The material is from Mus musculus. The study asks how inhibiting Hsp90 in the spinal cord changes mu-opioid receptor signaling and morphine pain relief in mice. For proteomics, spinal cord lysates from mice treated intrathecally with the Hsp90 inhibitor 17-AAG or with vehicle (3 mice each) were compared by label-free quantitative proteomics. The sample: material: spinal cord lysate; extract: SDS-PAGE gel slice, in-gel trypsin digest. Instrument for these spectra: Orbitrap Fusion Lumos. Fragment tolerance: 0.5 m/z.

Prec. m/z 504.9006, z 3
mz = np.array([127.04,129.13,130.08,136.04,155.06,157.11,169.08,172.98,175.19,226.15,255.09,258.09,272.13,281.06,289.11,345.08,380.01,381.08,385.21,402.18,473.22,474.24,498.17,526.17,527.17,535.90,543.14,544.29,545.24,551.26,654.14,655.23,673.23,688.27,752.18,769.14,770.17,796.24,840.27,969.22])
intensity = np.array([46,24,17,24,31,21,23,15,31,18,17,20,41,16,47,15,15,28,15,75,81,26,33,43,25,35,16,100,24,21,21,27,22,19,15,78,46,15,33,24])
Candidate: (-17.03)-QNYHQDAEAAINR
Conf.: 0.99
Also possible: nothing close
Mods: ammonia loss on the N-terminus
Intensity explained: 63%
Bond coverage: 10 of 12
Protein match: Ferritin heavy chain (Fth1, P09528)
Organism: Mus musculus
Observed mass: 1511.680 Da
Peak annotations: 175.19 (y(1) +R) | 289.11 (y(2) +N) | 402.18 (y(3) +I) | 473.22 (y(4) +A) | 544.29 (y(5) +A) | 673.23 (y(6) +E) | 226.15 (b(2) +(-17.03)-QN) | 526.17 (b(4) +YH) | 654.14 (b(5) +Q) | 769.14 (b(6) +D) | 840.27 (b(7) +A) | 969.22 (b(8) +E) | 157.11 (y(1)-18) | 272.13 (y(2)-17) | 752.18 (b(6)-17) | 385.21 (b(6)^2 or y(3)-17) | 136.04 (Imm-Y) | 474.24 (y(4) 13C) | 545.24 (y(5) 13C) | 770.17 (b(6) 13C)